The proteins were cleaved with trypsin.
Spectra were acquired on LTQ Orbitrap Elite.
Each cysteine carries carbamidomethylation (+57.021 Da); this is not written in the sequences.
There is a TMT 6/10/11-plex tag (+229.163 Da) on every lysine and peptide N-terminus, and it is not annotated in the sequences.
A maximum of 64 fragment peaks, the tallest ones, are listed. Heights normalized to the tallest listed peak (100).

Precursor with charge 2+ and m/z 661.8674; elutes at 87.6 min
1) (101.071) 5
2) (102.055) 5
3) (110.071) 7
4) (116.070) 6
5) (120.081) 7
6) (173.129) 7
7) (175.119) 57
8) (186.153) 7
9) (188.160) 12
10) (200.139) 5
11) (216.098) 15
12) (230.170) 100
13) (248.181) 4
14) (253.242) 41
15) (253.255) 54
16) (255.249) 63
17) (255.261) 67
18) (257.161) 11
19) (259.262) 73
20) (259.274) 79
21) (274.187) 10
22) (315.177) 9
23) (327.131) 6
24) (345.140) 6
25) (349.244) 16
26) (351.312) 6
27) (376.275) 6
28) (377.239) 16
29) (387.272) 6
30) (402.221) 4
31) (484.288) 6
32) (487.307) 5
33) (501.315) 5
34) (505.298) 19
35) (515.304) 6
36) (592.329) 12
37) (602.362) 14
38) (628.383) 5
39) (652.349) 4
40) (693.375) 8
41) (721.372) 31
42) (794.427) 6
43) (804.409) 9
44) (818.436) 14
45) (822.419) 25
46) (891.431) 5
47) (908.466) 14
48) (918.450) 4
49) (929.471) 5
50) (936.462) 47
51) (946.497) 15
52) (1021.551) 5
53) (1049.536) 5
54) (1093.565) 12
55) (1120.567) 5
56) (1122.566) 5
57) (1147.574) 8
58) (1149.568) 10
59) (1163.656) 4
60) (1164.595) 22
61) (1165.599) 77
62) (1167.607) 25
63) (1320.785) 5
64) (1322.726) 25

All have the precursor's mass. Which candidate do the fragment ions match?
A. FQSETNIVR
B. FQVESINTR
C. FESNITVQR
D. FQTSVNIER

Answer: A (FQSETNIVR). The b and y ion matches total 13 for A, 5 for B, 3 for C and 6 for D.

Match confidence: 0.99
Annotated peaks:
mz,ion
175.119,y1
274.187,y2
387.272,y3
501.315,y4
602.362,y5
818.436,y7
946.497,y8
377.239,b1
505.298,b2
592.329,b3
721.372,b4
822.419,b5
936.462,b6
257.161,y2-NH3
484.288,y4-NH3
929.471,y8-NH3
804.409,b5-H2O
918.450,b6-H2O
349.244,a1
693.375,a4
794.427,a5
908.466,a6
1322.726,precursor
327.131,internal QSE-H2O
345.140,internal QSE
101.071,Imm-Q
102.055,Imm-E
120.081,Imm-F
230.170,cleaved tag